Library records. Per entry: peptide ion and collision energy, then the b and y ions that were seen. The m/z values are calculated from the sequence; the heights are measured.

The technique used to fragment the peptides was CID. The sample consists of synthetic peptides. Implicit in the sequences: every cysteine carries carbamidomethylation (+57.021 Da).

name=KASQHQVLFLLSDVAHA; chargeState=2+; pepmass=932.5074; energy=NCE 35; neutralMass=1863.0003
1735.913(11) [y16];
1664.875(8) [y15];
1637.901(455) [b15];
1577.844(7) [y14];
1566.864(227) [b14];
1467.795(193) [b13];
1449.785(180) [y13];
1352.769(81) [b12];
1312.726(168) [y12];
1265.736(311) [b11];
1184.667(267) [y11];
1152.652(313) [b10];
1085.599(328) [y10];
1039.568(259) [b9];
972.515(320) [y9];
892.500(303) [b8];
887.984(999) [b16^2];
868.460(375) [y16^2];
832.941(215) [y15^2];
825.446(317) [y8];
819.454(308) [b15^2];
789.425(39) [y14^2];
783.936(133) [b14^2];
779.416(249) [b7];
734.401(167) [b13^2];
712.362(236) [y7];
680.347(171) [b6];
676.888(26) [b12^2];
656.867(17) [y12^2];
633.372(99) [b11^2];
599.278(228) [y6];
576.830(42) [b10^2];
552.289(141) [b5];
543.303(10) [y10^2];
520.288(21) [b9^2];
512.246(33) [y5];
415.230(24) [b4];
413.227(20) [y8^2];
397.219(102) [y4];
298.151(64) [y3];
287.171(1) [b3]
$$$$

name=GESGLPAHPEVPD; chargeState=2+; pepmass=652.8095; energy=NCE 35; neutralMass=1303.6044
1118.548(29) [y11];
1074.521(975) [b11];
1031.516(30) [y10];
975.453(39) [b10];
974.494(23) [y9];
861.410(999) [y8];
846.410(2) [b9];
764.357(12) [y7];
749.358(55) [b8];
693.320(36) [y6];
624.299(2) [y12^2];
612.299(25) [b7];
586.291(114) [b12^2];
559.777(94) [y11^2];
556.261(53) [y5];
541.262(8) [b6];
537.764(26) [b11^2];
516.261(10) [y10^2];
488.230(1) [b10^2];
487.751(3) [y9^2];
459.209(1) [y4];
444.209(280) [b5];
431.209(9) [y8^2];
375.182(1) [b8^2];
347.164(1) [y6^2];
331.125(10) [b4];
330.166(17) [y3];
274.103(30) [b3];
231.098(333) [y2];
187.071(4) [b2]
$$$$

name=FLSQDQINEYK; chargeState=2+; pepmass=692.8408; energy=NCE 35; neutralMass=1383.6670
1238.569(69) [b10];
1237.606(13) [y10];
1124.522(999) [y9];
1075.505(130) [b9];
1037.490(170) [y8];
946.463(47) [b8];
909.431(471) [y7];
832.420(110) [b7];
794.404(245) [y6];
719.336(41) [b6];
666.346(190) [y5];
591.277(114) [b5];
553.262(460) [y4];
519.249(36) [y8^2];
476.250(34) [b4];
455.219(4) [y7^2];
439.219(80) [y3];
397.706(3) [y6^2];
348.192(57) [b3];
333.676(1) [y5^2];
310.176(195) [y2];
261.160(186) [b2]
$$$$

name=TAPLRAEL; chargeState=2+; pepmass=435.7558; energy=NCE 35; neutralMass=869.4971
769.457(1) [y7];
739.410(19) [b7];
698.420(267) [y6];
610.367(3) [b6];
601.367(9) [y5];
539.330(7) [b5];
488.283(6) [y4];
385.232(6) [y7^2];
383.229(3) [b4];
370.208(30) [b7^2];
349.713(999) [y6^2];
332.182(2) [y3];
305.687(1) [b6^2];
270.169(2) [b5^2];
270.145(2) [b3];
261.145(1) [y2];
173.092(76) [b2];
132.102(4) [y1]
$$$$

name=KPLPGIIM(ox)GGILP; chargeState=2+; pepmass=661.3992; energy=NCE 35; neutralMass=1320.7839
1206.728(281) [b12];
1193.696(17) [y12];
1096.643(90) [y11];
1093.644(113) [b11];
983.559(33) [y10];
980.560(22) [b10];
923.538(128) [b9];
886.507(999) [y9];
866.517(22) [b8];
829.485(41) [y8];
719.481(6) [b7];
716.401(18) [y7];
606.397(96) [b6];
603.868(973) [b12^2];
603.317(973) [y6];
547.326(155) [b11^2];
493.313(28) [b5];
490.784(46) [b10^2];
462.273(14) [b9^2];
456.282(34) [y5];
436.292(637) [b4];
399.260(106) [y4];
360.244(9) [b7^2];
342.239(5) [y3];
339.239(88) [b3];
229.155(49) [y2];
226.155(46) [b2]
$$$$

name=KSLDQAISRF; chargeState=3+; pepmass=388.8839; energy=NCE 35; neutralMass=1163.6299
843.457(1) [b8];
836.426(1) [y7];
756.425(8) [b7];
721.399(1) [y6];
643.341(489) [b6];
593.341(158) [y5];
572.304(300) [b5];
522.303(769) [y4];
518.775(11) [y9^2];
500.283(92) [b9^2];
475.259(2) [y8^2];
444.245(68) [b4];
422.232(62) [b8^2];
418.717(13) [y7^2];
409.219(999) [y3];
378.716(363) [b7^2];
361.203(35) [y6^2];
329.218(19) [b3];
322.187(550) [y2];
322.174(550) [b6^2];
297.174(124) [y5^2];
286.656(173) [b5^2];
261.655(391) [y4^2];
222.626(2) [b4^2];
216.134(5) [b2];
205.113(15) [y3^2];
166.086(62) [y1]
$$$$

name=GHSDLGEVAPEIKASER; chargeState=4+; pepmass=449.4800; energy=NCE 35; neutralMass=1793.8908
963.453(1) [b10];
929.505(1) [y8];
869.442(1) [y16^2];
866.400(16) [b9];
795.363(43) [b8];
757.396(2) [y14^2];
703.410(8) [y6];
699.883(3) [y13^2];
696.295(313) [b7];
667.341(3) [b13^2];
643.341(36) [y12^2];
614.830(180) [y11^2];
603.293(5) [b12^2];
590.326(11) [y5];
567.252(124) [b6];
550.309(885) [y10^2];
546.751(25) [b11^2];
534.277(5) [y15^3];
510.231(165) [b5];
505.267(8) [y14^3];
500.775(999) [y9^2];
497.919(13) [b15^3];
482.230(10) [b10^2];
466.924(22) [y13^3];
465.256(724) [y8^2];
462.231(6) [y4];
433.704(503) [b9^2];
429.230(186) [y12^3];
416.730(28) [y7^2];
410.223(98) [y11^3];
398.185(555) [b8^2];
397.147(22) [b4];
367.208(498) [y10^3];
352.208(76) [y6^2];
348.651(317) [b7^2];
310.507(134) [y8^3];
304.162(6) [y2];
295.666(9) [y5^2];
284.130(84) [b6^2];
282.120(11) [b3];
278.156(4) [y7^3];
255.619(9) [b5^2];
235.141(5) [y6^3];
199.077(12) [b4^2];
197.447(5) [y5^3];
196.100(2) [y3^2];
195.088(3) [b2];
175.119(11) [y1]
$$$$

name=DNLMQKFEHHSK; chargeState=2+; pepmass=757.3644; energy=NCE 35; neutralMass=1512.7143
1367.616(20) [b11];
1284.652(11) [y10];
1280.584(193) [b10];
1171.568(190) [y9];
1143.525(414) [b9];
1040.527(239) [y8];
1006.466(319) [b8];
912.469(379) [y7];
877.424(174) [b7];
784.374(481) [y6];
730.355(132) [b6];
699.851(999) [y11^2];
684.312(837) [b11^2];
642.830(260) [y10^2];
640.796(346) [b10^2];
637.305(171) [y5];
602.260(144) [b5];
586.287(147) [y9^2];
572.266(18) [b9^2];
520.767(19) [y8^2];
508.263(262) [y4];
503.737(21) [b8^2];
474.202(109) [b4];
439.215(8) [b7^2];
392.690(1) [y6^2];
371.204(197) [y3];
343.161(295) [b3];
234.145(45) [y2];
230.077(155) [b2]
$$$$